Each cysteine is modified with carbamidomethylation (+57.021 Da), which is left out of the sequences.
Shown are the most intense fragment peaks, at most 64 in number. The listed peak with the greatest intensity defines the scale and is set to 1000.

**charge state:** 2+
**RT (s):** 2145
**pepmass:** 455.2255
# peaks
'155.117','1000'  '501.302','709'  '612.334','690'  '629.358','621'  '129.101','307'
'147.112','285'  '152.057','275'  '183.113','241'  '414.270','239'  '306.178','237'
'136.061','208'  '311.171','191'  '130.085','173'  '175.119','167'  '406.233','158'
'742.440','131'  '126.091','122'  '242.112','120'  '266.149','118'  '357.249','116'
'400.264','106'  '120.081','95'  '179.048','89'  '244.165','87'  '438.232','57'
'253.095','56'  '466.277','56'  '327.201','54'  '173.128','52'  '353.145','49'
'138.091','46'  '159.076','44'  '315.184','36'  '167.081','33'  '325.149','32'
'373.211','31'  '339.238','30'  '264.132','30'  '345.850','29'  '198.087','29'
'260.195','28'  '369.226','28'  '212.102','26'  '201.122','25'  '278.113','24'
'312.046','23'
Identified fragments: 129.101: y1-H2O | 130.085: y1-NH3 | 147.112: y1 | 183.113: b2-H3PO4 | 242.112: internal-SGP | 253.095: a2 | 260.195: y2 | 306.178: y6-H2O^2 | 311.171: b3-H3PO4 | 315.184: y6^2 | 339.238: y3-H2O | 357.249: y3 | 406.233: precursor-H3PO4^2 | 414.270: y4 | 501.302: y5 | 612.334: y6-NH3 | 629.358: y6 | 742.440: y7
Candidate sequences: {"S(ph)IQSGPLK": "99%"}
Mods: phosphorylation on S1
Formula: C36H65N10O15P
Calculated monoisotopic mass: 908.4368 Da
Explained intensity: 60%
Protein's organism: Homo sapiens
Measured neutral mass: 908.436 Da
Stretches of unproven order: none

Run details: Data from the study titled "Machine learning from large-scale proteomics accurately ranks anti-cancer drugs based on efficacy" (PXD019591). The biological material was derived from Homo sapiens. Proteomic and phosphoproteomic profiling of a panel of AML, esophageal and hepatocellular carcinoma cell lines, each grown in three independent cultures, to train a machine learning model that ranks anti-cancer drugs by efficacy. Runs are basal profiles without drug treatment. Sample conditions: material: cancer cell line. The protease used was trypsin. Instrument: Q Exactive Plus.